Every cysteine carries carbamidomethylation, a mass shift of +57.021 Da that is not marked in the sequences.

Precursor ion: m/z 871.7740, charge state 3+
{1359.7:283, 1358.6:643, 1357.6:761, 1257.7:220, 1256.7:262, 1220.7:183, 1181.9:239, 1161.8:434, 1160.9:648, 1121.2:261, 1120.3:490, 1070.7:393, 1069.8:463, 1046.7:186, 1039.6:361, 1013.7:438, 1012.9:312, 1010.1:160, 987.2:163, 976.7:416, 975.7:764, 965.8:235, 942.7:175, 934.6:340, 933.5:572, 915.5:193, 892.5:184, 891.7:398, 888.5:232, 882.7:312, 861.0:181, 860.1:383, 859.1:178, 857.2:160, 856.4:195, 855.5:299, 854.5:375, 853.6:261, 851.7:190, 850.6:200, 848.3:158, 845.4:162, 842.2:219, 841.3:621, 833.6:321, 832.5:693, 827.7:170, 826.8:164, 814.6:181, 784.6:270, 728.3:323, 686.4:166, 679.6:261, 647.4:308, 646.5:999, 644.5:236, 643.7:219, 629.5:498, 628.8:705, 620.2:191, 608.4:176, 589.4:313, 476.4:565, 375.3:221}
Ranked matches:
1) LPVMTCWPDDAAPLITWGLTVTR (0.90)
Monoisotopic mass: 2612.3131 Da; Explained intensity: 57%; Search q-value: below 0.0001; Order not fixed by the main ion series: L1-W7, P8-A11, V21-R23
Peaks accounted for: 375.3: y3; 476.4: y4; 589.4: y5; 646.5: y6; 832.5: y7; 933.5: y8; 1046.7: y9; 1256.7: y11; 628.8: y11++; 888.5: b7; 643.7: b11++; 1357.6: b12; 679.6: b12++; 728.3: b13++; 784.6: b14++; 841.3: b15++; 891.7: b16++; 1012.9: b18++; 1069.8: b19++; 1120.3: b20++; 915.5: y8-H2O; 620.2: y11-H2O++; 882.7: b16-H2O++; 975.7: b17-H2O++; 647.4: y6 isotope; 833.6: y7 isotope; 934.6: y8 isotope; 1257.7: y11 isotope; 1358.6: b12 isotope

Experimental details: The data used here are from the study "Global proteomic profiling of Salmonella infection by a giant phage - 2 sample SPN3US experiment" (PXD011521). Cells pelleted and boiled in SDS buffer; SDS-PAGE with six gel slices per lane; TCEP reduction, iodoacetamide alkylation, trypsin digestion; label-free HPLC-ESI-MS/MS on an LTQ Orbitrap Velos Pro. The proteins underwent trypsin digestion. Note that the instrument was LTQ Orbitrap Velos. Low-resolution MS/MS; allow 0.5 m/z on fragment masses.